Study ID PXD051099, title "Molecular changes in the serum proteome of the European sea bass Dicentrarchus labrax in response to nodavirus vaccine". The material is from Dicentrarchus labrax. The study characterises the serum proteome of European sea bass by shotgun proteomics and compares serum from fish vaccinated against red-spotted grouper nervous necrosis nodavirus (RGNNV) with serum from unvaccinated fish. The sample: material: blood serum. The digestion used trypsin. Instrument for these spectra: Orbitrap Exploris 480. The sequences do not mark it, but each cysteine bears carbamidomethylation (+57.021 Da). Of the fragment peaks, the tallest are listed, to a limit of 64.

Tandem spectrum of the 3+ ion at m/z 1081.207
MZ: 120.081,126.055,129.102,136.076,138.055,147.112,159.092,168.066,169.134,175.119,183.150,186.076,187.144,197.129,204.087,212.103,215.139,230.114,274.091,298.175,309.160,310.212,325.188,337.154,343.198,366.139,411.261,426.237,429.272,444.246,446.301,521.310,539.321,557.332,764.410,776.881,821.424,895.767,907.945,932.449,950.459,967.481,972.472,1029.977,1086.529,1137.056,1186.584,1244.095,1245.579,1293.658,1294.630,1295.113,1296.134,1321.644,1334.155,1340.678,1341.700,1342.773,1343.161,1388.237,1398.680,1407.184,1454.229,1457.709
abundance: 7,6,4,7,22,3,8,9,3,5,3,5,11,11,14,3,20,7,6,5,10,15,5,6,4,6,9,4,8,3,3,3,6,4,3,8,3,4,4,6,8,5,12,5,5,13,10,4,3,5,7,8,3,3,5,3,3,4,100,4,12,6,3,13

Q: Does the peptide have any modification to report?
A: No reportable modification.

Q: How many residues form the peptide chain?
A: 29 amino acid residues.

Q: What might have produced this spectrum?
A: LTLTQPTDVTLDEYVPDRLLCTGGSSAYR [near certain, 99%]

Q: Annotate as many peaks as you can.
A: 136.076 is imm Y, 175.119 is y1, 187.144 is a2, 197.129 is b2-H2O, 212.103 is TQ-H2O internal, 215.139 is b2, 230.114 is TQ internal, 310.212 is b3-H2O, 325.188 is LTQ-H2O internal, 343.198 is LTQ internal, 411.261 is b4-H2O, 429.272 is b4, 444.246 is TLTQ internal, 539.321 is b5-H2O, 557.332 is b5, 776.881 is y14++, 907.945 is y16++, 972.472 is y17++, 1029.977 is y18++, 1086.529 is y19++, 1137.056 is y20++, 1186.584 is y21++, 1244.095 is y22++, 1294.630 is y23++, 1321.644 is b24-NH3++, 1334.155 is y24-H2O++, 1340.678 is y12, 1343.161 is y24++, 1398.680 is y25-NH3++, 1407.184 is y25++, 1457.709 is y26++

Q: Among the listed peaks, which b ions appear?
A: b2, b4 and b5.

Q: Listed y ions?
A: y1, y12, y14, y16, y17, y18, y19, y20, y21, y22, y23, y24, y25 and y26.

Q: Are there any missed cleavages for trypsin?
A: 1, located after R18.